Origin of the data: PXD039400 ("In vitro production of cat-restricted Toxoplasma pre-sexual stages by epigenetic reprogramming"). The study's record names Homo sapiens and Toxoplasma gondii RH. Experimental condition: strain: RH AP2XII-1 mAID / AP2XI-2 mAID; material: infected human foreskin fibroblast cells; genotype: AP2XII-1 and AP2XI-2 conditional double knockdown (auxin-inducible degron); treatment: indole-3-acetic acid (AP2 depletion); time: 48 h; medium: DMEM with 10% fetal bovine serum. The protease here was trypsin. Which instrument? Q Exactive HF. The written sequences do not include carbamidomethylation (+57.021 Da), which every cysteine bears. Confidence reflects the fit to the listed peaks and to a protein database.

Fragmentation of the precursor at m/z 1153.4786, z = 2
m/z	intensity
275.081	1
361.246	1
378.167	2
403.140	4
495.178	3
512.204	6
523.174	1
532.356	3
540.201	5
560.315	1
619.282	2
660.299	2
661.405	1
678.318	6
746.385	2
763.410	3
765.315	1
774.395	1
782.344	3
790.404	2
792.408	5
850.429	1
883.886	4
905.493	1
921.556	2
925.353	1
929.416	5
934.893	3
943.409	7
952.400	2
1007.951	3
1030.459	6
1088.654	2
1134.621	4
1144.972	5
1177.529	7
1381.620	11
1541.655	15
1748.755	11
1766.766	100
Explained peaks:
y5+	619.282
y6+ +Y	782.344
y7+ +F	929.416
y8+ +T	1030.459
y9+ +F	1177.529
y11+ +GF	1381.620
y12+ +C	1541.655
y14+ +PQ	1766.766
y14++	883.886
b2+ +CN	275.081
b3+ +Q	403.140
b4+ +H	540.201
b6+ +PQ	765.315
b7+ +C	925.353
y14-H2O+	1748.755
y15-H2O++	943.409
b4-NH3+	523.174
a4+	512.204
precursor-NH3++	1144.972
Sequence: CNQHPQCGFFTFYSNENR
Confidence in the match: 99%
Molecular formula: C99H136N30O31S2 | Calculated monoisotopic mass: 2304.9429 Da | Mass error: -0.1 ppm | Bonds covered: 10 of 17 | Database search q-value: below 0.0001 | Order not shown by the fragments: C1-N2, P5-Q6, G8-F9, S14-R18